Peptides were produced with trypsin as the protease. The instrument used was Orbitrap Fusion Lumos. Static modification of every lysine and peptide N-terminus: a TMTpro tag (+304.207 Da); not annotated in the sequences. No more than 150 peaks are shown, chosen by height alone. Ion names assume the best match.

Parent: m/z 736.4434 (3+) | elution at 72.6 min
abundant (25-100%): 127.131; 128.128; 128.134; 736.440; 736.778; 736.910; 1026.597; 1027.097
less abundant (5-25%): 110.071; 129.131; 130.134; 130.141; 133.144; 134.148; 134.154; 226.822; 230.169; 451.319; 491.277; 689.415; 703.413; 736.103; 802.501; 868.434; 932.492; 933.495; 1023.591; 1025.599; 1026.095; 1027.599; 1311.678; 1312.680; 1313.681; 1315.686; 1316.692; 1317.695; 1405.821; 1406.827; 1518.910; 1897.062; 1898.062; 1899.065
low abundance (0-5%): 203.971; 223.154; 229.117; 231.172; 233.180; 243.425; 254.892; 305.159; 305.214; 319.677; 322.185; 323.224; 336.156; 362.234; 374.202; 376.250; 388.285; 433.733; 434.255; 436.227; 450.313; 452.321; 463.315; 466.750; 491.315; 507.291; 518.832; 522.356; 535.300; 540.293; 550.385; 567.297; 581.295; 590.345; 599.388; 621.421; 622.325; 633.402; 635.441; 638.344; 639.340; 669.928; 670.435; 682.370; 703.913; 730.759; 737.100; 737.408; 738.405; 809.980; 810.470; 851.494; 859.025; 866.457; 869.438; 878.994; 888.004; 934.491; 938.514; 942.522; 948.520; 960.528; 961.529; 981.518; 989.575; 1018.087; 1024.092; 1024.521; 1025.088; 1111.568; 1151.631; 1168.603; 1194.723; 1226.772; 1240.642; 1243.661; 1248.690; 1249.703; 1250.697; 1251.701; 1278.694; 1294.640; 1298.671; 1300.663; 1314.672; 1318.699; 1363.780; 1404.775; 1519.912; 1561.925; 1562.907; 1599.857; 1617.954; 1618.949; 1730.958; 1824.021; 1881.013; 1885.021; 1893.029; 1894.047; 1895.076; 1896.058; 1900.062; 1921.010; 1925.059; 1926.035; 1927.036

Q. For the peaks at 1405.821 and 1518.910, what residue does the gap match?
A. Gap: 113.089 | Match: leucine or isoleucine (L/I) | Residue mass: 113.084

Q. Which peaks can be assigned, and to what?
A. 736.440 -> parent^3+; 127.131 -> reporter; 128.134 -> reporter; 736.778 -> parent^3+ 13C; 128.128 -> reporter; 130.134 -> reporter; 129.131 -> reporter; 134.154 -> reporter; 130.141 -> reporter; 1405.821 -> y9; 451.319 -> y1; 133.144 -> reporter; 134.148 -> reporter; 689.415 -> b4; 802.501 -> b5; 491.277 -> b2; 703.413 -> y9^2+; 1518.910 -> y10; 1406.827 -> y9 13C; 305.214 -> whole tag; 590.345 -> b3; 859.025 -> y12^2+; 452.321 -> y1 13C; 703.913 -> y9^2+ 13C; 730.759 -> parent-17^3+; 376.250 -> b1; 1519.912 -> y10 13C; 1194.723 -> y7

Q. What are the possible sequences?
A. ADVVLPNQFQALRK (0.99)
Apparently also in the isolation window: GYNVLSVNFR/2 at m/z 736.91, with 322.185 -> y2; 436.227 -> y3; 535.300 -> y4; 622.325 -> y5; 639.340 -> b3; 738.405 -> b4; 851.494 -> b5; 948.520 -> y8; 1151.631 -> b8